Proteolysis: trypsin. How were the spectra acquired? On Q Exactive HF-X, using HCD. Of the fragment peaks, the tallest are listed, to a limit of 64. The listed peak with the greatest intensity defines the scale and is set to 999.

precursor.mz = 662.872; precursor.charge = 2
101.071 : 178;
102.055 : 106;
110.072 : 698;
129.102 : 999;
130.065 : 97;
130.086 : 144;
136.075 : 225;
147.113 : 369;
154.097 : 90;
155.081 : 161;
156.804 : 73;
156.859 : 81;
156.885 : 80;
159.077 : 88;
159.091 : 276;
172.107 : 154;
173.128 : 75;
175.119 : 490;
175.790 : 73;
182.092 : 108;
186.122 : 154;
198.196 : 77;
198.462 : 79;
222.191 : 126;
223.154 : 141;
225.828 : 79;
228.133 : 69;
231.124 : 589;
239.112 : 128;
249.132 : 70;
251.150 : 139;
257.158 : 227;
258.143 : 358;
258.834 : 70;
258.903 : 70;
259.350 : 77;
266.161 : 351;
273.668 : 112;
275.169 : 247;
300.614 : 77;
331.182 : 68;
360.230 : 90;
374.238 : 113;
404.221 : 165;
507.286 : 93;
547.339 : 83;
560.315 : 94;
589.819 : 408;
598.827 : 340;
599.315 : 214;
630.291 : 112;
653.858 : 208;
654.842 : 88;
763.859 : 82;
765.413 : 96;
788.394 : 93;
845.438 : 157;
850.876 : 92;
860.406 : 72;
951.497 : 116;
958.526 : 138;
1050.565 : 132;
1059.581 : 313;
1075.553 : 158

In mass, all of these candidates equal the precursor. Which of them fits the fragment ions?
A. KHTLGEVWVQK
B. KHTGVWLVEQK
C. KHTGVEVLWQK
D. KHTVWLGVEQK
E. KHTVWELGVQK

Which one? A, KHTLGEVWVQK. Matched b and y fragment ions: 13 for A, 9 for B, 8 for C, 9 for D and 10 for E.

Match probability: 0.99
Assignments: y1 at 147.113, y2 at 275.169, y3 at 374.238, y4 at 560.315, y7 at 845.438, y8 at 958.526, y9 at 1059.581, y10^2 at 598.827, b2 at 266.161, b7 at 765.413, b8 at 951.497, b9 at 1050.565, b10^2 at 589.819, y1-H2O at 129.102, y1-NH3 at 130.086, y2-H2O at 257.158, y2-NH3 at 258.143, b2-NH3 at 249.132, prec-H2O^2 at 653.858, VQ internal at 228.133, HT internal at 239.112, imm. Q at 101.071, imm. E at 102.055, imm. H at 110.072, imm. W at 159.091